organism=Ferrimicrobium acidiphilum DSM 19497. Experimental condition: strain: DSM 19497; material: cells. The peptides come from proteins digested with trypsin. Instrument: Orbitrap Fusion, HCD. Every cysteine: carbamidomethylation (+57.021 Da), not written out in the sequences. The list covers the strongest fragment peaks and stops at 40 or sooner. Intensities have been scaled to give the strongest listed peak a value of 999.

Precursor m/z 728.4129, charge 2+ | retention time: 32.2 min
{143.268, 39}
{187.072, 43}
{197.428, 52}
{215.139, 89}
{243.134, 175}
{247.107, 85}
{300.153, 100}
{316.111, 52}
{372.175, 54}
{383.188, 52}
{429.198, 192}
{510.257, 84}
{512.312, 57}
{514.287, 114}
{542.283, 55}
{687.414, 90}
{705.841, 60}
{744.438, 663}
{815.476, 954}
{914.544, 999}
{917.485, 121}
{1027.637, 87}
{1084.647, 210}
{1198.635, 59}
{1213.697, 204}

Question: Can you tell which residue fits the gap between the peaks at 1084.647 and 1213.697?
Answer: They sit 129.050 apart, and that matches glutamate (E) (residue mass 129.043).

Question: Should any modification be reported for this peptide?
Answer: No.

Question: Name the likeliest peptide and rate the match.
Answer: IEEGIVAGGGTALLR, probability 0.99

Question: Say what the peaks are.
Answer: 687.414 y7 | 744.438 y8 | 815.476 y9 | 914.544 y10 | 1027.637 y11 | 1084.647 y12 | 1213.697 y13 | 243.134 b2 | 372.175 b3 | 429.198 b4 | 542.283 b5 | 215.139 a2 | 514.287 a5 | 187.072 internal EG | 300.153 internal EGI

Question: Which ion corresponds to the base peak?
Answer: m/z 914.544 corresponds to y10, i.e. the last 10 residues (VAGGGTALLR), charge 1+.